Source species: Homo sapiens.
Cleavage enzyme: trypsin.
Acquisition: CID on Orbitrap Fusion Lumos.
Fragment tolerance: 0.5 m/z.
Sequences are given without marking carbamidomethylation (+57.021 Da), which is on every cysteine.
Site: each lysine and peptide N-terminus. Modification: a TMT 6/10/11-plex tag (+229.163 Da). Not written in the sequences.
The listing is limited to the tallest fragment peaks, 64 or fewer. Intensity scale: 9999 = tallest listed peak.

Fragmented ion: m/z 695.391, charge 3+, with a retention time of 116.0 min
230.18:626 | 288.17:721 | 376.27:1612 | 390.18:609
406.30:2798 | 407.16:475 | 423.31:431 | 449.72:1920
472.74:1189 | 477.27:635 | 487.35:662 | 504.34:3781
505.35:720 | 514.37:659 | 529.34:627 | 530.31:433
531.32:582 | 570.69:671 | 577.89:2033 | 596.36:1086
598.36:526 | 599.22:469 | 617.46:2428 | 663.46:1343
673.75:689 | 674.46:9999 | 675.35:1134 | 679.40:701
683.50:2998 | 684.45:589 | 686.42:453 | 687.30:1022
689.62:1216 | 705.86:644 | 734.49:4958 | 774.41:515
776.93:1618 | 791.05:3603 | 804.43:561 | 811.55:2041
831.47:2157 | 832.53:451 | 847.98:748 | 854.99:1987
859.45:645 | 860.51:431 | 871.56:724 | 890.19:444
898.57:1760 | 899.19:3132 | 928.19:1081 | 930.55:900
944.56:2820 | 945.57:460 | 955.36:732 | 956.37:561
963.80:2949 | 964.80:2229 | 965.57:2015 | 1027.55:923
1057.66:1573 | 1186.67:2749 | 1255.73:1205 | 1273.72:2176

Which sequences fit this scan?
CSPISGLLESHGIQK (99%)

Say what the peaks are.
376.27 = y1, 390.18 = b1, 406.30 = y5 2+, 449.72 = y6 2+, 472.74 = b7 2+, 477.27 = b2, 487.35 = y2-NH3, 504.34 = y2, 514.37 = y7 2+, 529.34 = b8 2+, 617.46 = y3, 674.46 = y4, 675.35 = y4 M+1, 687.30 = b4, 689.62 = prec-H2O 3+, 705.86 = b11 2+, 734.49 = b12 2+, 774.41 = b5, 791.05 = b13 2+, 804.43 = y13 2+, 811.55 = y5, 831.47 = b6, 832.53 = b6 M+1, 847.98 = y14 2+, 854.99 = b14 2+, 898.57 = y6, 944.56 = b7, 945.57 = b7 M+1, 1027.55 = y7, 1057.66 = b8, 1186.67 = b9, 1255.73 = b10-H2O, 1273.72 = b10

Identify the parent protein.
Centrosomal protein of 192 kDa (CEP192, Q8TEP8), residues 2335 to 2349.

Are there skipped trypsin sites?
No, none.

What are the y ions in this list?
y1, y2, y3, y4, y5, y6, y7, y13 and y14.